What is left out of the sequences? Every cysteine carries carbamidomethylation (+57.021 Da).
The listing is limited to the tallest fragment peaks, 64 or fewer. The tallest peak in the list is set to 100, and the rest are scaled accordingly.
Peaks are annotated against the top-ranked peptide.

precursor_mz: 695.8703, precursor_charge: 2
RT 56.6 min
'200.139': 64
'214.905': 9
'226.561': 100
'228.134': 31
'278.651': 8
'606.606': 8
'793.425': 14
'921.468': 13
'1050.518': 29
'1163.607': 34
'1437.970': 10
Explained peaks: {"793.425": "y6", "921.468": "y7", "1050.518": "y8", "1163.607": "y9", "228.134": "b2", "200.139": "a2"}
Top hit: NIIEQQVEVYR
Probability correct: 90%
Molecular formula: C61H99N17O20
Calculated monoisotopic mass: 1389.7252 Da
Precursor mass error: +0.6 ppm
Matched intensity: 58%
Cleavages seen: 4 of 10
Neutral mass: 1389.726 Da
Residues the ladder does not order: N1-I2, Q6-R11

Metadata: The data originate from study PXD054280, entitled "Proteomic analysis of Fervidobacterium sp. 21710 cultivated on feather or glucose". Sample conditions: organism: Fervidobacterium sp; strain: DSM 21710; genome: CP126500. The proteins were cleaved with trypsin. Mass spectrometer used: Orbitrap Exploris 480.